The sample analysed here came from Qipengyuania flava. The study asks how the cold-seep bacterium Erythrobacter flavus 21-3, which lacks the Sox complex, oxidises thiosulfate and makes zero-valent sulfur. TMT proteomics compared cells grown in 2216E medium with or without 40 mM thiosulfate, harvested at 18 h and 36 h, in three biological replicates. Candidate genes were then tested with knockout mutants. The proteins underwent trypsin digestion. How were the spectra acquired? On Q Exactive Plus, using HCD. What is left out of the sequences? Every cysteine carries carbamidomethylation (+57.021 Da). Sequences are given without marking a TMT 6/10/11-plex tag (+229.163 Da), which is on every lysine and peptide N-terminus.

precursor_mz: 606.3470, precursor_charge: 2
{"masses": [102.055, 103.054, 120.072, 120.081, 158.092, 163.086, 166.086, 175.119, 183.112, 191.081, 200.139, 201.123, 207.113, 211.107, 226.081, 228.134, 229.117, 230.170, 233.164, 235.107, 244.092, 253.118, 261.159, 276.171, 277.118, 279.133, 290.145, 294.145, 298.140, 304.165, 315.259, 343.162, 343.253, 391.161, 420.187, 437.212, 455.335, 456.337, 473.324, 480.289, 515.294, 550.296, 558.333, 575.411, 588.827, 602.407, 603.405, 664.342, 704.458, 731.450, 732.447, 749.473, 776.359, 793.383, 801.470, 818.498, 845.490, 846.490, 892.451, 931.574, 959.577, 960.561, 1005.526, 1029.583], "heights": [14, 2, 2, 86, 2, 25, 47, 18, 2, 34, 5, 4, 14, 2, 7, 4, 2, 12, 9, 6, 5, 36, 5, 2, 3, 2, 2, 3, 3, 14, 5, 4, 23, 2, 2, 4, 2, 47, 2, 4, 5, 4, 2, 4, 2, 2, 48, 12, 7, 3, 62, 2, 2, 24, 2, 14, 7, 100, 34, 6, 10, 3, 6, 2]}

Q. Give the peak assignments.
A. 166.086 [y1 +F]; 253.118 [y2 +S]; 343.253 [b1 +L]; 456.337 [b2 +L]; 603.405 [b3 +F]; 732.447 [b4 +E]; 846.490 [b5 +N]; 959.577 [b6 +L]; 235.107 [y2-H2O]; 1029.583 [b7-NH3]; 315.259 [a1]; 575.411 [a3]; 818.498 [a5]; 931.574 [a6]; 183.112 [internal-LS-H2O]; 200.139 [internal-NL-CO]; 201.123 [internal-LS]; 226.081 [internal-EN-H2O]; 228.134 [internal-NL]; 233.164 [internal-LF-CO]; 244.092 [internal-EN]; 261.159 [internal-LF]; 277.118 [internal-FE]; 391.161 [internal-FEN]; 102.055 [E immonium]; 120.081 [F immonium]; 230.170 [tag ion]

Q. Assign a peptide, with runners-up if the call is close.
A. LLFENLSF, 99%